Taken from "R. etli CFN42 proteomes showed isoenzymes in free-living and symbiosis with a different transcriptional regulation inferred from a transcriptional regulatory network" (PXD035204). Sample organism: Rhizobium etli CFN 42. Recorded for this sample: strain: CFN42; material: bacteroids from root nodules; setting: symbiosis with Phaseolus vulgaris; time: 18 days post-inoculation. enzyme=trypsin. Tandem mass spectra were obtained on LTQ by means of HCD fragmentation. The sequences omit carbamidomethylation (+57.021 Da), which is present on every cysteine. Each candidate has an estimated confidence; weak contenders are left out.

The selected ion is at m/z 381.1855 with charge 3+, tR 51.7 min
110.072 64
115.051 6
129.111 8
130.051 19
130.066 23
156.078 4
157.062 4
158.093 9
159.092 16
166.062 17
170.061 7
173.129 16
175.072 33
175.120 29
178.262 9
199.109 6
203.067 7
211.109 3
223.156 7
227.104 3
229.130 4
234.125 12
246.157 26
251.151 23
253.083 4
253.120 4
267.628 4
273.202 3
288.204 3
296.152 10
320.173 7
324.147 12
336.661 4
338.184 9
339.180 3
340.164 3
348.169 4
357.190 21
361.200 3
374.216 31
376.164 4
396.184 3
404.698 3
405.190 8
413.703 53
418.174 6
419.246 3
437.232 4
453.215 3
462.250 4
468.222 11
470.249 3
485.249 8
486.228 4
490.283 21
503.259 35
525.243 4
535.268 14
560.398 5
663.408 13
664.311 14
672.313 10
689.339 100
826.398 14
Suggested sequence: DSIHWEQAR
Confidence in the match: 99%
Competing matches: none found
PTMs: none
Molecular formula: C49H72N16O16
Calculated mass: 1140.5312 Da
Mass error: +3.0 ppm
Share of listed intensity explained: 67%
Observed mass: 1140.535 Da
Order not fixed by the main ion series: D1-S2
Matched peaks: y_1 175.120, y_2 246.157, y_3 374.216, y_4 503.259, y_5 689.339, y_6 826.398, y_6 2+ 413.703, y_7 2+ 470.249, b_2 203.067, b_4 453.215, y_1-NH3 158.093, y_2-NH3 229.130, y_3-NH3 357.190, y_4-H2O 485.249, y_4-NH3 486.228, y_5-NH3 672.313, y_5-NH3 2+ 336.661, y_6-H2O 2+ 404.698, y_6-NH3 2+ 405.190, a_2 175.072, int(IH-CO) 223.156, int(IH) 251.151, int(HW-CO) 296.152, int(SIH-H2O) 320.173, int(HW) 324.147, int(SIH) 338.184, int(IHW) 437.232, imm H 110.072, imm W 159.092